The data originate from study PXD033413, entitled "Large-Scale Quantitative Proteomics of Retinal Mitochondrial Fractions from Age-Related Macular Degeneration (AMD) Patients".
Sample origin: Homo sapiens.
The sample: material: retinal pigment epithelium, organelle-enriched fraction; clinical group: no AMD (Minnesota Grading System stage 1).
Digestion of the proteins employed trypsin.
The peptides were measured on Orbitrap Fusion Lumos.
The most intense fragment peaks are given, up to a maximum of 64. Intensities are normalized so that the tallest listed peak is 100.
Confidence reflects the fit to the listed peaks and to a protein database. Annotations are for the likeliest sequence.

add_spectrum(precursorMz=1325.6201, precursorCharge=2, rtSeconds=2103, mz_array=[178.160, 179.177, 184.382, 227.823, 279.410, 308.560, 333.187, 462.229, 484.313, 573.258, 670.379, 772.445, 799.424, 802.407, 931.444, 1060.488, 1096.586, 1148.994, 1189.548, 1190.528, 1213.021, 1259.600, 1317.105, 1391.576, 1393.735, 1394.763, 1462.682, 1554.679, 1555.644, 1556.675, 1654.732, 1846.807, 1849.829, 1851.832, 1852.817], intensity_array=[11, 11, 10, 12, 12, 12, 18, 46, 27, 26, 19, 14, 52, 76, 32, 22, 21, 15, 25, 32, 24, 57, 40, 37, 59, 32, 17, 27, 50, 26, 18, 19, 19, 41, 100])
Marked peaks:
333.187	y3
462.229	y4
802.407	y7
931.444	y8
1060.488	y9
1189.548	y10
1391.576	y12
1554.679	y13
1851.832	y16
484.313	b4
670.379	b6
799.424	b7
1096.586	b10
1317.105	p-NH3++
Call: LLKEGEEPTVYSDEEEPKDESAR (almost certain)
Modified residues: none; Elemental formula: C112H176N28O46; Monoisotopic mass: 2649.2294 Da; Intensity explained: 46%; Taxon: Homo sapiens; Neutral mass: 2649.226 Da; Residues whose order the peaks leave open: L1-E4, G5-E6, P8-V10, S12-D13, P17-D19, S21-R23